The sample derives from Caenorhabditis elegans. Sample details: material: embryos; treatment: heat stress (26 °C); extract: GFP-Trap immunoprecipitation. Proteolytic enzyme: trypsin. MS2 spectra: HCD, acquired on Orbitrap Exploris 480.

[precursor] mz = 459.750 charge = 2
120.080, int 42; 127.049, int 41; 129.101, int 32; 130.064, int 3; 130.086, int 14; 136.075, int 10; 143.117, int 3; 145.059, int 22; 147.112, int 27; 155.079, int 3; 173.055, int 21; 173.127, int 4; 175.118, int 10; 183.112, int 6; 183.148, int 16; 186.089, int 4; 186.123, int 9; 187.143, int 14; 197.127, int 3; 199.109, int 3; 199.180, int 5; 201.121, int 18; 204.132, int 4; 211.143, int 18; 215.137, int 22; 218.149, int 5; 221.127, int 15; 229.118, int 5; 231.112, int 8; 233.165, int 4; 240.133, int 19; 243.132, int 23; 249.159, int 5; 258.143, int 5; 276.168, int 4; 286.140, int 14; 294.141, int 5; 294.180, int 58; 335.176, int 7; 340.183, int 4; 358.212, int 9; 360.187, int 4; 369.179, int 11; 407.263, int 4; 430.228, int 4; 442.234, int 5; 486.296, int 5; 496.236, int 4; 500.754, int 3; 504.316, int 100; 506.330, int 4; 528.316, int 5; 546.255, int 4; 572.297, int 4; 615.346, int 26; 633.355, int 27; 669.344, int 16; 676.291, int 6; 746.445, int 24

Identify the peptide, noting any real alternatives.
GDLEPIFK
Confidence: confident

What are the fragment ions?
m/z 120.08: imm. F
m/z 129.10: y1-H2O
m/z 130.09: y1-NH3
m/z 145.06: a2
m/z 147.11: y1
m/z 173.06: b2
m/z 183.15: internal PI-CO
m/z 201.12: internal DL-CO
m/z 211.14: internal PI
m/z 215.14: internal LE-CO
m/z 229.12: internal DL
m/z 243.13: internal LE
m/z 258.14: a3
m/z 276.17: y2-H2O
m/z 286.14: b3
m/z 294.18: y2
m/z 340.18: internal LEP
m/z 358.21: internal PIF
m/z 407.26: y3
m/z 504.32: y4
m/z 615.35: y5-H2O
m/z 633.36: y5
m/z 746.45: y6